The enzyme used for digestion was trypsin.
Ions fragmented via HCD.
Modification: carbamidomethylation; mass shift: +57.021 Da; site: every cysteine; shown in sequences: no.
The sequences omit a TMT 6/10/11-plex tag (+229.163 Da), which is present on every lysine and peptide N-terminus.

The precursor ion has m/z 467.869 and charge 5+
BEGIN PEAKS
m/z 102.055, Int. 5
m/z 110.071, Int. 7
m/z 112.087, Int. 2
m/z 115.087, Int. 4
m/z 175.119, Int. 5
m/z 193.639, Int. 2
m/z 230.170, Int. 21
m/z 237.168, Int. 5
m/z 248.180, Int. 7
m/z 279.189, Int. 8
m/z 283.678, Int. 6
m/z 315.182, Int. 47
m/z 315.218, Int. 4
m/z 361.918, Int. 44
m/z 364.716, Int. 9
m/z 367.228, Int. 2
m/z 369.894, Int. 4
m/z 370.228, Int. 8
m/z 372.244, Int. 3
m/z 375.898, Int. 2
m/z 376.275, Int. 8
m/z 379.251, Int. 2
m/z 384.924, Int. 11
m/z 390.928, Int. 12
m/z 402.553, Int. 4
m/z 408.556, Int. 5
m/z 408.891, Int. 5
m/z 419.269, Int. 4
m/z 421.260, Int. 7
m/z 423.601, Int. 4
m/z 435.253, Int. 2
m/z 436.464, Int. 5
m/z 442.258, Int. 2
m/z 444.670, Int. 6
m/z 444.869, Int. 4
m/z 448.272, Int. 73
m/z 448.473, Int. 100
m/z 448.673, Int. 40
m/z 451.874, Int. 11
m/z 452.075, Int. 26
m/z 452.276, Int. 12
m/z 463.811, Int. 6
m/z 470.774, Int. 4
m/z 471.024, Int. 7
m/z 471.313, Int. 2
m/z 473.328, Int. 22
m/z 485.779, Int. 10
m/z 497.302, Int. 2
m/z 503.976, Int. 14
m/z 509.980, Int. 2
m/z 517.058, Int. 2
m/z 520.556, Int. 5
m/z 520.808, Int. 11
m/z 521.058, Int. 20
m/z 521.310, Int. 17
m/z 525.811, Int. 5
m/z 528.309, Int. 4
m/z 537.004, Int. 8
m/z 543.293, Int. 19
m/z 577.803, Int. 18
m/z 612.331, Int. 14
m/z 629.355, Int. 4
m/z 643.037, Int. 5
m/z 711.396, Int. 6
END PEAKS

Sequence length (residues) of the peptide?
Residue count: 14.

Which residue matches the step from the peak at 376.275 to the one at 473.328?
The match is proline (P): gap 97.053, residue mass 97.053.

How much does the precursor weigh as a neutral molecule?
First m/z − 1.00728, then × 5: 2334.309 Da.

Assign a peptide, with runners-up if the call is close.
RAGDVLEDS[Phospho]PKRPK
Probability correct: 0.99

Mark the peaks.
  102.06 imm(E)
  112.09 imm(R-NH3)
  193.64 b1(2+)
  230.17 intact tag
  237.17 y2(2+)
  315.18 b4(2+)
  315.22 y3(2+)
  361.92 y5(3+)
  364.72 b5(2+)
  376.28 y1
  421.26 b6(2+)
  448.27 precursor-H3PO4(5+)
  448.47 precursor-H3PO4(5+) 13C
  448.67 precursor-H3PO4(5+) 13C2
  473.33 y2
  485.78 b7(2+)
  497.30 b3-NH3
  543.29 b8(2+)
  577.80 b9-H3PO4(2+)
  612.33 b4-NH3
  629.36 b4
  711.40 b5-NH3

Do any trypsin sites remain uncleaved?
2 missed: after R1 and K11.